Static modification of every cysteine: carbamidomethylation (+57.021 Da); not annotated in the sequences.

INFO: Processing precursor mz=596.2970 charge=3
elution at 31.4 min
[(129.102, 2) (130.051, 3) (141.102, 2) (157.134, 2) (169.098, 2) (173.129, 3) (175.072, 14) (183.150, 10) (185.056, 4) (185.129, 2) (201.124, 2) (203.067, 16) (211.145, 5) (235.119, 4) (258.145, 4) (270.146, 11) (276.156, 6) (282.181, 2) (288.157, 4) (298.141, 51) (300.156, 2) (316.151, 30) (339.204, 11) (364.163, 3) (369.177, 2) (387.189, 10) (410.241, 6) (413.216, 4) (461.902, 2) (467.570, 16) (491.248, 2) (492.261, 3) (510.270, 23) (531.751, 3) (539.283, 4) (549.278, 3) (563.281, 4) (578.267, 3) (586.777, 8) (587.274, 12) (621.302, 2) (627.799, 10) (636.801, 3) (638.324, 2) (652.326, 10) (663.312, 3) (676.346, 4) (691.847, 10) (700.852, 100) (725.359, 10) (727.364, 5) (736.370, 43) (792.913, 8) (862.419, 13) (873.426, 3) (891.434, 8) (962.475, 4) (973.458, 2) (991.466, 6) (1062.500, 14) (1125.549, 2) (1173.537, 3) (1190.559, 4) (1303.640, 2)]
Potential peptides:
* DSLAPLQAEHSQPHEK, probability 0.99
Chemical formula: C76H119N23O27
Monoisotopic mass: 1785.8646 Da
Explained intensity: 86%
Bond coverage: 13 of 15
Protein's organism: Homo sapiens
Neutral mass: 1785.869 Da
Residues the ladder does not order: D1-S2, E15-K16
Assignments: 700.852 -> y12++, 298.141 -> b3-H2O+, 736.370 -> y13++, 316.151 -> b3+, 510.270 -> y4+, 203.067 -> b2+, 1062.500 -> y9+, 175.072 -> a2+, 862.419 -> y7+, 587.274 -> y10-NH3++, 339.204 -> PLQ internal, 691.847 -> y12-H2O++, 652.326 -> y11++, 387.189 -> b4+, 725.359 -> y6+, 183.150 -> PL-CO internal, 586.777 -> y10-H2O++, 792.913 -> y14++, 991.466 -> y8+, 276.156 -> y2+, 410.241 -> APLQ internal, 211.145 -> PL internal, 727.364 -> y13-H2O++, 185.056 -> b2-H2O+, 539.283 -> PLQAE internal, 288.157 -> a3+, 1190.559 -> y10+, 235.119 -> PH internal, 676.346 -> PLQAEH internal, 258.145 -> y2-H2O+, 413.216 -> y3+, 531.751 -> y9++, 173.129 -> SL-CO internal, 492.261 -> y4-H2O+, 1173.537 -> y10-NH3+, 364.163 -> PHE internal, 157.134 -> LA-CO internal, 491.248 -> y13+++, 169.098 -> AP internal, 621.302 -> y5-NH3+, 185.129 -> LA internal, 973.458 -> y8-H2O+, 1303.640 -> y11+, 141.102 -> AP-CO internal, 201.124 -> SL internal, 638.324 -> y5+, 129.102 -> y1-H2O+, 369.177 -> b4-H2O+, 282.181 -> LAP internal

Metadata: Source species: Homo sapiens. The sample was digested using trypsin. Fragmentation = HCD.